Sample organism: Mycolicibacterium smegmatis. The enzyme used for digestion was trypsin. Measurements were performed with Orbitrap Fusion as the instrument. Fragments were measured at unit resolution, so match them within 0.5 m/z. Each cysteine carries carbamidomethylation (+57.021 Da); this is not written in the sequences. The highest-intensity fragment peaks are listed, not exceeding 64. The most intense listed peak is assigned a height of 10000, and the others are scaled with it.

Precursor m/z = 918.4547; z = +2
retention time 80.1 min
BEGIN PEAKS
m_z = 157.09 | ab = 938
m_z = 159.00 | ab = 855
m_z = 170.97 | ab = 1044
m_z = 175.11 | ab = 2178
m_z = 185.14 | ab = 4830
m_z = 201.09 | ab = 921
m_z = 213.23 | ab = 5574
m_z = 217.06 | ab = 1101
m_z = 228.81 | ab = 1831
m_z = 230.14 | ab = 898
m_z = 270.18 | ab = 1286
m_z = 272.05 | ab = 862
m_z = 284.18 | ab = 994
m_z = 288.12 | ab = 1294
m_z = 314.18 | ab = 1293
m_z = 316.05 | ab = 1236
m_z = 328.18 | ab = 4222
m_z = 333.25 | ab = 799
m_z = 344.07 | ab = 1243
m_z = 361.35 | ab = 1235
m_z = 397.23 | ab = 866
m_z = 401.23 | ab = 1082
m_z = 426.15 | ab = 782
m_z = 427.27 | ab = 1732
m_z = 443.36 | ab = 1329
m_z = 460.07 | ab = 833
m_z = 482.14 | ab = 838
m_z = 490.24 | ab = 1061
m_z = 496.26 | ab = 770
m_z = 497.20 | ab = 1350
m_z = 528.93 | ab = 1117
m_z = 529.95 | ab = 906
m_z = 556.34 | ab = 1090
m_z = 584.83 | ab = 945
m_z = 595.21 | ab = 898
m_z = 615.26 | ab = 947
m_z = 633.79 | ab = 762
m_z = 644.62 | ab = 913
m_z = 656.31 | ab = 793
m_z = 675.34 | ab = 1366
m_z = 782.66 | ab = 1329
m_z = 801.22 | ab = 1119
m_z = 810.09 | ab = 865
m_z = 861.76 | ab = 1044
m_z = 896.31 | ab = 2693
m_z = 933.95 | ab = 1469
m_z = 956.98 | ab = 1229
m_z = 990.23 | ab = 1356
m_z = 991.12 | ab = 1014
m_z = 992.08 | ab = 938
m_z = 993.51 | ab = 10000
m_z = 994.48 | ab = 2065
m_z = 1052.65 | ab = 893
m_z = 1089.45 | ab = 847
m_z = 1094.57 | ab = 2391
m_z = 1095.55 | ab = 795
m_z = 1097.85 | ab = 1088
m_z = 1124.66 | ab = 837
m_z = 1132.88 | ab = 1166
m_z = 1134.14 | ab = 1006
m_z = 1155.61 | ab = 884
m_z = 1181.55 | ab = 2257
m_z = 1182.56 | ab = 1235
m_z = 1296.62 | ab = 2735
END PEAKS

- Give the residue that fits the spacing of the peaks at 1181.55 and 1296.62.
  Here the gap is 115.07, a match for aspartate (D) with its residue mass of 115.03.

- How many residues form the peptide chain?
  17 residues in total.

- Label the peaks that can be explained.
  993.51	y(9)
213.23	b(2)
185.14	a(2)
1296.62	y(12)
896.31	y(8)
1094.57	y(10)
1181.55	y(11)
175.11	y(1)
994.48	y(9) M+1
427.27	b(4)
675.34	y(6)-NH3
361.35	y(3)
1182.56	y(11) M+1
490.24	y(4)
284.18	a(3)
157.09	y(1)-H2O
1095.55	y(10) M+1

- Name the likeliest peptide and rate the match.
  VLVDLDSTPGFSDESVR (firm, 98%)

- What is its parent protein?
  NTP pyrophosphohydrolase including oxidative damage repair enzymes (MSMEI_3655, I7G3I3), residues 107 to 123.

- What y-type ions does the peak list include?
  y1, y3, y4, y8, y9, y10, y11 and y12.

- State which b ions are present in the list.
  b2 and b4.